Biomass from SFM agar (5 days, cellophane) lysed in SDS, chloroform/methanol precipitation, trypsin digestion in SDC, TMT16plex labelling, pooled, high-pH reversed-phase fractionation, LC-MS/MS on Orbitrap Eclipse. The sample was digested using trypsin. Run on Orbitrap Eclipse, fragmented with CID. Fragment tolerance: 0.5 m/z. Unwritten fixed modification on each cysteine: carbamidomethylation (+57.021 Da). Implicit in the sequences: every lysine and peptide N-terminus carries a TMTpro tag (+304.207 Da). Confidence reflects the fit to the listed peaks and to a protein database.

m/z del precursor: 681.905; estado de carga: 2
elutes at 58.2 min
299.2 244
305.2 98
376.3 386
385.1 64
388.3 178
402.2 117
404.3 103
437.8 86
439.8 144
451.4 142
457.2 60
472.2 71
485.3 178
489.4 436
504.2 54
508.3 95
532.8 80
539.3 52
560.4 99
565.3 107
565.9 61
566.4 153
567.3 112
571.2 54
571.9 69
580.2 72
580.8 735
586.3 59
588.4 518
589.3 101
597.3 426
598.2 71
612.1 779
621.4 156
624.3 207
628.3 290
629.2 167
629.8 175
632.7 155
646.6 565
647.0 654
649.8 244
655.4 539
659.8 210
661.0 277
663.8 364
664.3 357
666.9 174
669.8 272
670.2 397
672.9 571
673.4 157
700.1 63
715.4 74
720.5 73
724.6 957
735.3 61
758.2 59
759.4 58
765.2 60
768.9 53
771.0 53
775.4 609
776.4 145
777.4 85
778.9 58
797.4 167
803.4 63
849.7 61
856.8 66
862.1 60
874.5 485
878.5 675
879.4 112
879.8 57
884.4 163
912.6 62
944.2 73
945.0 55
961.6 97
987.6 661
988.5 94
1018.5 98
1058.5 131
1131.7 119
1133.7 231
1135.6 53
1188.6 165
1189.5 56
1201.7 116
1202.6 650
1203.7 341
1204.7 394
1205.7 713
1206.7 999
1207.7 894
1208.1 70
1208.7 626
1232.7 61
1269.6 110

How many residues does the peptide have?
It has 12 residues.

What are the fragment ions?
| m/z | ion |
|---|---|
| 987.6 | y11 |
| 775.4 | y9 |
| 672.9 | parent-18^2 |
| 588.4 | b3 |
| 874.5 | y10 |
| 489.4 | b2 or y5 |
| 376.3 | b1 |
| 388.3 | y9^2 |
| 1188.6 | b11 |
| 776.4 | y9 iso1 |
| 1131.7 | b10 |
| 402.2 | y4 |
| 589.3 | b3 iso1 |
| 560.4 | y6 |
| 1018.5 | b9 |
| 961.6 | b8 |
| 988.5 | y11 iso1 |
| 437.8 | y10^2 |
| 472.2 | y5-17 |
| 803.4 | b6 |
| 1189.5 | b11 iso1 |

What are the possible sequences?
1) ALVTGGASGIGR: 99%